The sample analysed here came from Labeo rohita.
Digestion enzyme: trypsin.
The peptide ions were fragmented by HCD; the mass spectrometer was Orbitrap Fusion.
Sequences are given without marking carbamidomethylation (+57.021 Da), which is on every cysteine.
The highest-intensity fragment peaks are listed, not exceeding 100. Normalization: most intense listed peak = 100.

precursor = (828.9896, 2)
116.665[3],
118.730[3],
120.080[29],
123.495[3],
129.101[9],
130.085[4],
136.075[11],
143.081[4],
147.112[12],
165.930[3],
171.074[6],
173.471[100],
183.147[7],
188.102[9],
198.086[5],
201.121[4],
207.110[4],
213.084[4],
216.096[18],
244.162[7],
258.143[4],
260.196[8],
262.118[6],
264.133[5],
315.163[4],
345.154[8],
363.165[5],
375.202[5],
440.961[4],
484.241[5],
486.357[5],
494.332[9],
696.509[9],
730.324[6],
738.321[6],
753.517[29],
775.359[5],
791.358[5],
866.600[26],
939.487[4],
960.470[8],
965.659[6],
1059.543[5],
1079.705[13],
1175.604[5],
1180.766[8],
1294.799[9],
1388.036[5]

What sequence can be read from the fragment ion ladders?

Precursor record: m/z 828.9896 | charge 2+ | neutral mass 1655.965 Da.

The y-ion series, read from the C-terminus, with a start of 19.018 (water plus a proton):
y1 147.112: +128.094 = K
y2 260.196: +113.084 = L/I
y4 486.357: +226.161 = a mass that would fit L/I + L/I
y6 696.509: +210.152 = a gap that may be L/I + P (this step gives no order)
y7 753.517: +57.008 = G
y8 866.600: +113.083 = L/I
y9 965.659: +99.059 = V
y10 1079.705: +114.046 = N
y11 1180.766: +101.061 = T
y12 1294.799: +114.033 = N
From the final y ion to the full peptide (MH+): 362.17 = a gap of unknown composition

Start at 1.007 (a proton) and follow the b series from the N-terminus:
b2 216.096: +215.089 = a gap that may be N + T, or Q + S (this step gives no order)
b3 363.165: +147.069 = F
b? 791.358: +428.193 = a gap of unknown composition

From these steps alone: <215.089>FNTNVLG<210.152><226.161>LK. Each L may be isoleucine.

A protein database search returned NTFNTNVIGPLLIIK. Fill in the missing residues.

Gap 215.089 -> NT (215.091)
Gap 210.152 -> PL (210.137)
Gap 226.161 -> LI (226.168)
Its calculated mass is 1655.961 Da, and the precursor gives 1655.965.

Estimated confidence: almost certain
Explained peaks:
120.080: Imm-F
129.101: y1-H2O
130.085: y1-NH3
147.112: y1
188.102: a2
198.086: b2-H2O
216.096: b2
260.196: y2
262.118: internal FN
315.163: internal TNV
345.154: b3-H2O
363.165: b3
486.357: y4
696.509: y6
753.517: y7
791.358: b7
866.600: y8
965.659: y9
1079.705: y10
1180.766: y11
1294.799: y12